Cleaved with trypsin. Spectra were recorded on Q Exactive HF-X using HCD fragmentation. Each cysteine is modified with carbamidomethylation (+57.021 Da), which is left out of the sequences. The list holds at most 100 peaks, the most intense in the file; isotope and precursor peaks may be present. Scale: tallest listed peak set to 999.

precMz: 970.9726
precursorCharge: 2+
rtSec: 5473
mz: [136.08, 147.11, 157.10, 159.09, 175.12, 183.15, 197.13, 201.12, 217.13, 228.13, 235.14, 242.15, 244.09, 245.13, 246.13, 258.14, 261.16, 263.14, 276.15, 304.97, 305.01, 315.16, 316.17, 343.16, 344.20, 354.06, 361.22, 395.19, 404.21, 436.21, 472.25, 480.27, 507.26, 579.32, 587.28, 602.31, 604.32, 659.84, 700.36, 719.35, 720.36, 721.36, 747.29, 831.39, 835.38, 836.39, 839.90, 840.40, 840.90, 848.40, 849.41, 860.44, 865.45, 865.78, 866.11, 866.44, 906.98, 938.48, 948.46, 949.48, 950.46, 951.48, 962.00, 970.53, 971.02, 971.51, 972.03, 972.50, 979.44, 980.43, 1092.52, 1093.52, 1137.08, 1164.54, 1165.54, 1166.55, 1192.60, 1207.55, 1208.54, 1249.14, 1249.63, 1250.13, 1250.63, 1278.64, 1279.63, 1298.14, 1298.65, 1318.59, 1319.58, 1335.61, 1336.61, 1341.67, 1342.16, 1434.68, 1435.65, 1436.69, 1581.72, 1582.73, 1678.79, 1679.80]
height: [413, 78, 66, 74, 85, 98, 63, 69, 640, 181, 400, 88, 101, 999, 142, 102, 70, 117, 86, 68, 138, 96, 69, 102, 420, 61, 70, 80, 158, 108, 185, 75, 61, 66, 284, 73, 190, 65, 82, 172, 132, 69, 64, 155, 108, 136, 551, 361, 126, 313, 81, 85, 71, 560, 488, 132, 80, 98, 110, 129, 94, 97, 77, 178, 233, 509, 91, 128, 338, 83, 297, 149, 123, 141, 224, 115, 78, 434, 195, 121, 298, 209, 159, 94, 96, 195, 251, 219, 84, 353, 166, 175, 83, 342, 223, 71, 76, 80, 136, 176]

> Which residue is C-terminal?
K = lysine.

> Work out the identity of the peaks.
147.11 [y1 +K]; 276.15 [y2 +E]; 404.21 [y3 +Q]; 604.32 [y5 +SL]; 719.35 [y6 +D]; 848.40 [y7 +E]; 979.44 [y8 +M]; 1092.52 [y9 +L]; 1207.55 [y10 +D]; 1335.61 [y11 +Q]; 1434.68 [y12 +V]; 1581.72 [y13 +F]; 1678.79 [y14 +P]; 839.90 [y14^2]; 263.14 [b2 +YV]; 507.26 [b4 +PF]; 258.14 [y2-H2O]; 1318.59 [y11-NH3]; 245.13 [b2-H2O]; 831.39 [b7-H2O]; 235.14 [a2]; 197.13 [internal-VP]; 201.12 [internal-SL]; 228.13 [internal-VQ]; 242.15 [internal-LQ]; 244.09 [internal-QD]; 343.16 [internal-VQD]; 344.20 [internal-VPF]; 472.25 [internal-PFVQ]; 587.28 [internal-PFVQD]; 136.08 [imm. Y]; 246.13 [b2-H2O iso1]; 720.36 [y6 iso1]; 721.36 [y6 iso2]; 840.40 [y14^2 iso1]; 840.90 [y14^2 iso2]; 849.41 [y7 iso1]; 1093.52 [y9 iso1]; 1208.54 [y10 iso1]; 1319.58 [y11-NH3 iso1]; 1336.61 [y11 iso1]; 1582.73 [y13 iso1]; 1679.80 [y14 iso1]

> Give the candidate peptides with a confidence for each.
YVPFVQDLMEDSLQEK (0.99)

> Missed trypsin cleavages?
None present.